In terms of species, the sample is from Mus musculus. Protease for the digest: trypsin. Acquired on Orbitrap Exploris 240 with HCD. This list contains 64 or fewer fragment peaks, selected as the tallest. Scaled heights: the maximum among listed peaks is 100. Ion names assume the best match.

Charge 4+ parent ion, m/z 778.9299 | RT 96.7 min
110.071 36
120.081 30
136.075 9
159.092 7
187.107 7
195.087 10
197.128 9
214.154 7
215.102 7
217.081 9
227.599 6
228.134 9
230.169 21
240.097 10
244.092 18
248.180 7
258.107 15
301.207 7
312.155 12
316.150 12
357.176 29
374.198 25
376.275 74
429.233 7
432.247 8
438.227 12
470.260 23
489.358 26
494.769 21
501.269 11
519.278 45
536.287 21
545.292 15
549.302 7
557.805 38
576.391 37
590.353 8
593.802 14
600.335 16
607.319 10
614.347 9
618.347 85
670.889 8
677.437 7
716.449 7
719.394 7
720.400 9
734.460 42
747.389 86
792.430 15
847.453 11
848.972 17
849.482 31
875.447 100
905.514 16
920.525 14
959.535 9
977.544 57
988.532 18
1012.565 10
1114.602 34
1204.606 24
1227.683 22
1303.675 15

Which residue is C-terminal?
Lysine, written K.

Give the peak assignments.
376.275 -> y1 +K[TMT6plex]; 489.358 -> y2 +I; 576.391 -> y3 +S; 677.437 -> y4 +T; 734.460 -> y5 +G; 849.482 -> y6 +D; 920.525 -> y7 +A; 977.544 -> y8 +G; 1114.602 -> y9 +H; 557.805 -> y9++; 1227.683 -> y10 +L; 614.347 -> y10++; 670.889 -> y11++ +I; 792.430 -> y13++ +NE; 848.972 -> y14++ +I; 905.514 -> y15++ +L; 1012.565 -> y17++ +DV; 301.207 -> b1 +[TMT6plex]-A; 432.247 -> b2 +M; 519.278 -> b3 +S; 618.347 -> b4 +V; 747.389 -> b5 +E; 875.447 -> b6 +Q; 988.532 -> b7 +L; 1204.606 -> b9 +TD; 1303.675 -> b10 +V; 716.449 -> y5-H2O; 959.535 -> y8-H2O; 501.269 -> b3-H2O; 600.335 -> b4-H2O; 590.353 -> a4; 719.394 -> a5; 847.453 -> a6; 187.107 -> int. SV; 195.087 -> int. HG; 215.102 -> int. DV; 217.081 -> int. TD; 228.134 -> int. IN; 240.097 -> int. EQ-H2O; 244.092 -> int. NE; 258.107 -> int. EQ; 316.150 -> int. SVE; 357.176 -> int. VEQ; 429.233 -> int. LTDV; 470.260 -> int. VEQL; 110.071 -> Imm-H; 230.169 -> cleaved tag

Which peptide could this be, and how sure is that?
[TMT6plex]-AMSVEQLTDVLINEILHGADGTSIK[TMT6plex]
P(correct): 99%

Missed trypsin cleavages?
Missed sites: 0.

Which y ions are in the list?
y1, y2, y3, y4, y5, y6, y7, y8, y9, y10, y11, y13, y14, y15 and y17.

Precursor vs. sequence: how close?
Error +0.4 ppm vs. calculated m/z 778.9296.